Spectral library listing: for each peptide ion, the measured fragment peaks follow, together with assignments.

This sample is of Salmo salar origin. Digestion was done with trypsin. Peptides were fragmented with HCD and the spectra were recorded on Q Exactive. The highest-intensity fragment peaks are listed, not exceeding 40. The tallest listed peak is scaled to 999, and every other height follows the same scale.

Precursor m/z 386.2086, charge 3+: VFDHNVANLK
110.072 881 imm. H
120.081 999 imm. F
129.102 654 y1-H2O+
130.086 598 y1-NH3+
147.113 970 y1+
156.077 93
181.097 206
185.165 226
186.087 89 internal AN
200.139 153
209.091 242
214.118 180 internal NV
218.150 375
219.150 222 a2+
225.098 131 internal DH-CO
236.066 88
252.109 135 internal HN
253.093 331 internal DH
260.196 223 y2+
285.156 125 internal NVA
294.178 83
331.233 238
367.136 131 internal DHN
374.240 152 y3+
382.154 91
398.227 638 y7++
400.161 162 internal FDH
438.217 81
445.277 261 y4+
447.233 101
455.739 171 y8++
466.204 104 internal DHNV
514.205 134 internal FDHN
529.272 203 y9++
543.387 96
544.344 154 y5+
613.273 102 b5+
658.389 322 y6+
684.312 96
798.349 124
Est. probability: 0.99

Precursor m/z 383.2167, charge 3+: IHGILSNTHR
110.072 999 imm. H
120.081 187
129.102 239
130.086 105
143.118 551 internal GI-CO
147.113 83
158.093 83 y1-NH3+
166.061 553
169.582 136
171.113 151 internal GI
175.119 575 y1+
178.134 110
195.086 280 internal HG
207.116 90 y3++
209.078 117
223.155 118 a2+
225.111 130
234.123 231
239.114 90 internal TH
247.112 92
249.098 84
251.150 499 b2+
290.161 128 b3-H2O+
307.653 84 y5++
308.173 528 b3+
312.178 250 y2+
327.214 84
333.842 111
339.516 90
339.848 270
345.522 121 y9+++
364.196 96 y6++
393.260 94 a4+
413.226 245 y3+
421.255 278 b4+
527.270 143 y4+
596.290 96 y5-H2O+
597.274 119 y5-NH3+
614.300 383 y5+
727.382 216 y6+
Est. probability: 0.98

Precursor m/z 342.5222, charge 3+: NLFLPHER
110.071 195 imm. H
113.108 52
120.081 617 imm. F
130.065 133
133.043 82
136.076 44
138.091 51
141.102 161
143.118 161
155.118 106
166.061 37
166.086 96
175.119 310 y1+
183.113 153
183.149 33
185.165 149
200.139 317 a2+
221.114 440 y3++
233.164 440 internal LF-CO
235.119 145 internal PH
243.149 52
260.635 82 y4-H2O++
261.160 93 internal LF
269.640 999 y4++
299.138 47
304.161 207 y2+
312.179 52
313.153 135
321.660 61
326.182 181 y5++
330.678 33
331.172 312
426.239 50
441.220 290 y3+
454.232 54
482.282 116
521.247 45 y4-NH3+
538.273 608 y4+
642.313 124
651.352 36 y5+
Est. probability: 0.99

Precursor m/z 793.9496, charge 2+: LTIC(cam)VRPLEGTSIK
129.102 574 y1-H2O+
130.086 626 y1-NH3+
136.076 78
142.123 88
147.113 999 y1+
173.129 132
187.144 567 a2+
197.129 125 b2-H2O+
215.139 478 b2+
260.197 361 y2+
274.122 62 internal IC(cam)
286.177 83
310.212 214 b3-H2O+
347.228 202 y3+
505.299 152 y5+
611.835 69 b11-H2O++
630.344 93 y11++
646.347 99
655.349 144 b12-H2O++
686.884 232 y12++
737.404 184 y13++
743.422 168 b6+
771.936 67
784.943 222 precursor-H2O++
844.478 151 y8+
953.554 95 b8+
982.489 92
1000.571 88 y9+
1082.602 198 b9+
1139.610 69 b10+
1240.668 102 b11+
1242.642 63 y11-NH3+
1259.666 118 y11+
1299.697 82
1309.692 191 b12-H2O+
1327.700 307 b12+
1372.765 96 y12+
1412.792 205 a13+
1440.783 183 b13+
1441.756 115
Est. probability: 0.99